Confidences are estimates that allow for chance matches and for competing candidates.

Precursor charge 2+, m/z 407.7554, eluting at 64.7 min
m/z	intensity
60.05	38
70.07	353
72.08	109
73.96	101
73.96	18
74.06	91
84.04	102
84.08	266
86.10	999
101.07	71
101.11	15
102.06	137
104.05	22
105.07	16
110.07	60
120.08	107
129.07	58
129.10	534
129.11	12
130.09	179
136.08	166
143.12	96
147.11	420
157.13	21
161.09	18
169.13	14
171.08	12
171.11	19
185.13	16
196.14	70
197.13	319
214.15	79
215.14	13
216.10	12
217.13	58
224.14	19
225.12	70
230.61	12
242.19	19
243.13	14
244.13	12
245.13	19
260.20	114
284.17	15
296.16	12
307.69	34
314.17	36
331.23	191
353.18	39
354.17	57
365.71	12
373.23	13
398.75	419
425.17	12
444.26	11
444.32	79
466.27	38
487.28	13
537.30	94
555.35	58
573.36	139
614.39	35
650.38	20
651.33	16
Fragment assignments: 147.11 [y1 +K]; 260.20 [y2 +L]; 331.23 [y3 +A]; 444.32 [y4 +I]; 573.36 [y5 +E]; 129.10 [y1-H2O]; 130.09 [y1-NH3]; 242.19 [y2-H2O]; 555.35 [y5-H2O]; 224.14 [b2-H2O]; 225.12 [b2-NH3]; 353.18 [b3-H2O]; 354.17 [b3-NH3]; 466.27 [b4-H2O]; 537.30 [b5-H2O]; 650.38 [b6-H2O]; 101.07 [a1]; 214.15 [a2]; 398.75 [prec-H2O 2+]; 157.13 [int(IA-CO)]; 185.13 [int(IA)]; 215.14 [int(IE-CO)]; 243.13 [int(IE)]; 296.16 [int(EIA-H2O)]; 314.17 [int(EIA)]; 84.04 [imm. E-H2O]; 84.08 [imm. K-NH3]; 86.10 [imm. L/I]; 101.11 [imm. K]; 102.06 [imm. E]
Leading candidate: QIEIALK (confidence 98%)
PTMs: none
Chemical formula: C37H67N9O11
Mass error: +0.3 ppm
Measured neutral mass: 813.496 Da
Stretches of unproven order: Q1-I2

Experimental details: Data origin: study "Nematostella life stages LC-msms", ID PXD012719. The biological material was derived from Nematostella vectensis. Peptides were generated by digestion with trypsin. Fragmentation by HCD; spectra measured on Q Exactive.